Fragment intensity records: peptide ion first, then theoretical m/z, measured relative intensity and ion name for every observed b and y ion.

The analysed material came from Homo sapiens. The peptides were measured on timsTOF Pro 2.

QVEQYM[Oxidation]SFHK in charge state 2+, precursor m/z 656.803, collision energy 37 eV
[284.172,882] y(2)+
[357.177,482] b(3)+
[431.240,709] y(3)+
[518.272,455] y(4)+
[648.299,918] b(5)+
[665.308,655] y(5)+
[828.371,1000] y(6)+
[956.429,382] y(7)+
[1085.472,618] y(8)+

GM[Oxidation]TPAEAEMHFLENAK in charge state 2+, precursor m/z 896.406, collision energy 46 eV
[205.064,584] b(2)+
[306.112,496] b(3)+
[332.193,1000] y(3)+
[403.165,600] b(4)+
[461.235,824] y(4)+
[574.320,512] y(5)+
[603.244,712] b(6)+
[674.281,392] b(7)+
[721.388,432] y(6)+
[803.324,520] b(8)+
[858.447,752] y(7)+
[934.365,272] b(9)+
[989.487,184] y(8)+
[1071.423,168] b(10)+
[1118.530,528] y(9)+
[1189.567,352] y(10)+
[1218.492,640] b(11)+
[1318.610,192] y(11)+
[1331.576,88] b(12)+
[1389.647,568] y(12)+
[1460.618,376] b(13)+
[1486.699,528] y(13)+

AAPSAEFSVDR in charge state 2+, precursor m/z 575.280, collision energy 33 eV
[290.146,538] y(2)+
[327.166,462] b(4)+
[476.246,531] y(4)+
[623.315,579] y(5)+
[752.357,455] y(6)+
[761.346,462] b(8)+
[823.394,800] y(7)+
[910.427,1000] y(8)+
[1007.479,317] y(9)+

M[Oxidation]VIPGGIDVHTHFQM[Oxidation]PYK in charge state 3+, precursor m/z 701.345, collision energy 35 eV
[247.111,347] b(2)+
[360.195,582] b(3)+
[407.229,507] y(3)+
[514.269,207] b(5)+
[518.268,103] b(10)++
[554.264,413] y(4)+
[602.782,1000] y(9)++
[652.316,221] y(10)++
[682.323,282] y(5)+
[709.830,427] y(11)++
[794.883,380] y(13)++
[823.393,282] y(14)++
[829.391,183] y(6)+
[871.920,657] y(15)++
[898.470,634] b(9)+
[928.462,437] y(16)++
[966.450,455] y(7)+
[977.996,357] y(17)++
[1067.498,301] y(8)+
[1204.557,193] y(9)+

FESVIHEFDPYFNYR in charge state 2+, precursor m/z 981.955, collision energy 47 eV
[364.150,450] b(3)+
[452.225,356] y(3)+
[463.219,1000] b(4)+
[576.303,350] b(5)+
[713.362,513] b(6)+
[762.357,125] y(5)+
[842.404,506] b(7)+
[859.410,337] y(6)+
[989.473,419] b(8)+
[1104.500,219] b(9)+
[1121.505,62] y(8)+
[1250.548,444] y(9)+
[1387.607,363] y(10)+
[1500.691,231] y(11)+

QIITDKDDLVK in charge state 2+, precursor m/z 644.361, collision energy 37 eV
[359.265,1000] y(3)+
[474.292,823] y(4)+
[571.309,604] b(5)+
[589.319,458] y(5)+
[699.404,677] b(6)+
[717.414,344] y(6)+
[814.430,385] b(7)+
[832.441,656] y(7)+
[933.489,833] y(8)+
[1042.542,906] b(9)+
[1046.573,948] y(9)+
[1159.657,917] y(10)+

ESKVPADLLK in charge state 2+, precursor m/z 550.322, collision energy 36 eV
[260.197,583] y(2)+
[373.281,257] y(3)+
[444.245,361] b(4)+
[488.308,257] y(4)+
[541.298,141] b(5)+
[559.345,188] y(5)+
[656.398,1000] y(6)+
[727.362,116] b(7)+
[755.466,223] y(7)+
[953.530,100] b(9)+